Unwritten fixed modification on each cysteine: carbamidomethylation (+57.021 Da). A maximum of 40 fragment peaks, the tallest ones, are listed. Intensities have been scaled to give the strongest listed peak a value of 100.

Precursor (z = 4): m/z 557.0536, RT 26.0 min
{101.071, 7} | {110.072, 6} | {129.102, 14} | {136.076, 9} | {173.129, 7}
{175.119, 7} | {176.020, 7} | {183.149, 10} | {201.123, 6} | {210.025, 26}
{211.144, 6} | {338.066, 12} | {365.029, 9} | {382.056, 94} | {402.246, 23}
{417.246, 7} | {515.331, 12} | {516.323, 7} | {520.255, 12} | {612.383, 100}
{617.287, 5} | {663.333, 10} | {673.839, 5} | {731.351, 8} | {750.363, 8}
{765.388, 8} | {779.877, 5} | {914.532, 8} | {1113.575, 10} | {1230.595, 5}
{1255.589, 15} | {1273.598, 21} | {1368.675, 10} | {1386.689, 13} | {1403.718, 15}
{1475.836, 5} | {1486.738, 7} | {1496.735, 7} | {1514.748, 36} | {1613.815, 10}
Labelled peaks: y1 at 175.119, y3 at 402.246, y4 at 515.331, y5 at 612.383, y13 at 1475.836, b5 at 663.333, b6 at 750.363, b11 at 1273.598, b12 at 1386.689, b13 at 1514.748, b14 at 1613.815, b11-H2O at 1255.589, b12-H2O at 1368.675, b13-H2O at 1496.735, int(IS-CO) at 173.129, int(PI-CO) at 183.149, int(IS) at 201.123, int(PI) at 211.144, imm(Q) at 101.071, imm(H) at 110.072, imm(Y) at 136.076
Peptide call: KYEEISPSTHTLQVPIINR
P(correct): 99%
Elemental formula: C99H161N27O31
Bonds covered: 9 of 18
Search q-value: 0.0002
From protein: Eukaryotic translation initiation factor 5A (ACA1_023810, L8GRX0)
Residues: 67-85
Protein's organism: Acanthamoeba castellanii
Neutral mass: 2224.185 Da
Order not fixed by the main ion series: K1-I5, P7-T11, I17-N18

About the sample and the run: Species: Acanthamoeba castellanii str. Neff. Conditions of this sample: strain: Neff; material: purified mature cyst walls. Protein cleavage by trypsin.